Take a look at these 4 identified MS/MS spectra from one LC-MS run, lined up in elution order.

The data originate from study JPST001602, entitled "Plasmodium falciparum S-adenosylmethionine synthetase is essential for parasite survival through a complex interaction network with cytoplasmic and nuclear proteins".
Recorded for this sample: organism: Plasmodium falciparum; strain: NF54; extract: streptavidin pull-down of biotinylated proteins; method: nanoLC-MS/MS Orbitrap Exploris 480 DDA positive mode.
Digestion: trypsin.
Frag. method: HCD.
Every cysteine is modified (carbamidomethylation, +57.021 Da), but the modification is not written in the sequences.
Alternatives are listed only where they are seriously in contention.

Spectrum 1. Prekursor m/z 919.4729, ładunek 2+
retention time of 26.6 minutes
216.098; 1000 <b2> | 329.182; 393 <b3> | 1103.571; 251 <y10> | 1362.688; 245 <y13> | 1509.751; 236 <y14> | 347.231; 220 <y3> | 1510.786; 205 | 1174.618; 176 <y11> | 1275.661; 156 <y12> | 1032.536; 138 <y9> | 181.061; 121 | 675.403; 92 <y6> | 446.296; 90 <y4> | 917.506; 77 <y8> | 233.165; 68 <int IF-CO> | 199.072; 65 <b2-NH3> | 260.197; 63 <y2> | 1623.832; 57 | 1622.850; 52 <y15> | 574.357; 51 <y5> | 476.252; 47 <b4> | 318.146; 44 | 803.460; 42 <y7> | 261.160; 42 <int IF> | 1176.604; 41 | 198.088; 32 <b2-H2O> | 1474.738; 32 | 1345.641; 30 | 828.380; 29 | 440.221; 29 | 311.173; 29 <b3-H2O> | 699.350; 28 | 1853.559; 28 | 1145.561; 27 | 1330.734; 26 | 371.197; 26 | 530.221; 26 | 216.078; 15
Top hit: SQIFSTAADNQTQVSIK
Match probability: 99%
PTMs: none; Error: +5.2 ppm; Residues the ladder does not order: S1-Q2, I16-K17

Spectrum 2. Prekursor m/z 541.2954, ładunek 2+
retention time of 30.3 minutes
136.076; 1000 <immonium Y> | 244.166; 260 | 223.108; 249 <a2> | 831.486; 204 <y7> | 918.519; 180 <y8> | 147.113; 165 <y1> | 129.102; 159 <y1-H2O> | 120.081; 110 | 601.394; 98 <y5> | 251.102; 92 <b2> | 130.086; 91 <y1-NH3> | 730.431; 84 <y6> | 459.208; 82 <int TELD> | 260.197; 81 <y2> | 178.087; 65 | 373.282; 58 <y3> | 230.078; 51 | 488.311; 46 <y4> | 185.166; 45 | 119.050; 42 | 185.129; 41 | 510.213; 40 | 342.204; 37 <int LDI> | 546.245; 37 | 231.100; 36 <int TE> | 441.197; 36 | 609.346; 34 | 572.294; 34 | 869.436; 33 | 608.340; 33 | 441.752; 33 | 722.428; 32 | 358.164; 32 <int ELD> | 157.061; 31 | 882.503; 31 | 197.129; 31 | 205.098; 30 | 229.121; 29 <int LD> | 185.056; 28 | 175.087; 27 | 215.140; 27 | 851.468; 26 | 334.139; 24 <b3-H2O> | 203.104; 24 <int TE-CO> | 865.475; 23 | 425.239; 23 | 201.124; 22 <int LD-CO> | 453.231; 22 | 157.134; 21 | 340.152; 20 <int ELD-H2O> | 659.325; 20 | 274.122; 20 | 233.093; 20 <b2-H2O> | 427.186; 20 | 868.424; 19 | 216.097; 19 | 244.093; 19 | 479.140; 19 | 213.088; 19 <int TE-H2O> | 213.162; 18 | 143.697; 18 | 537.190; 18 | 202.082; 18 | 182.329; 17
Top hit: YSTELDILK
Match probability: 99%
PTMs: none; Error: +5.5 ppm; Residues the ladder does not order: none

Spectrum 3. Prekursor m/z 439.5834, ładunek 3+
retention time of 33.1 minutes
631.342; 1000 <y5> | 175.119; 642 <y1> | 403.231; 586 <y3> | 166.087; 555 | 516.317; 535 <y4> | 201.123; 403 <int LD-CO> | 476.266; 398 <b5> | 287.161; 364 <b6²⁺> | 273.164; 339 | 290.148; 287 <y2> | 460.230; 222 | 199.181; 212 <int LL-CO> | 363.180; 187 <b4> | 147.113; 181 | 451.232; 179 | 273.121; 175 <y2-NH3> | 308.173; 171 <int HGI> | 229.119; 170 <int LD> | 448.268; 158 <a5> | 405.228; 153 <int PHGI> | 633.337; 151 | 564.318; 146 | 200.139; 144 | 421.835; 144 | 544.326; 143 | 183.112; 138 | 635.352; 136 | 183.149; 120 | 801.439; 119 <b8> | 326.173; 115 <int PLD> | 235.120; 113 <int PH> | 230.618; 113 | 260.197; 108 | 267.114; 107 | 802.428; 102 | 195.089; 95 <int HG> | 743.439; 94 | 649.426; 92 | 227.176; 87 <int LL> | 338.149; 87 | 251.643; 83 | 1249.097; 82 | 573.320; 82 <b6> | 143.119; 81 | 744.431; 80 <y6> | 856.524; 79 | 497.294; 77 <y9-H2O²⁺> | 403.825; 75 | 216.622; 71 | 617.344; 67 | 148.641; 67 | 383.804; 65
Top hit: APHGIPLDLLDR
Match probability: 99%
PTMs: none; Error: +2.7 ppm; Residues the ladder does not order: A1-G4

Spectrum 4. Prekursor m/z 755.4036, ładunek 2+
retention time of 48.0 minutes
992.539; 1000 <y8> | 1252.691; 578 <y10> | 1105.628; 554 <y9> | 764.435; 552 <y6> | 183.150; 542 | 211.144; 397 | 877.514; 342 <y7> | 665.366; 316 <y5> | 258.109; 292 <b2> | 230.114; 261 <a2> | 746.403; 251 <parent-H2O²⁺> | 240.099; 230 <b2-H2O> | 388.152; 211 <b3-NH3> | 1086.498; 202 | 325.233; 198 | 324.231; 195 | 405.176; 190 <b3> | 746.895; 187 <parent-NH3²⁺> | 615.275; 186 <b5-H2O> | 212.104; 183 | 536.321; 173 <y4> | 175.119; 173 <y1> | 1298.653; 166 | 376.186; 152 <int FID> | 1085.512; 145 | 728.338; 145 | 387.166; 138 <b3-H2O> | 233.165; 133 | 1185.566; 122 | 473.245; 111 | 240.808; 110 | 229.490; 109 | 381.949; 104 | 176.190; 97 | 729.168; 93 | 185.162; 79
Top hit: QEFIDIVETIFR
Match probability: 99%
PTMs: none; Error: +3.4 ppm; Residues the ladder does not order: Q1-E2, T9-F11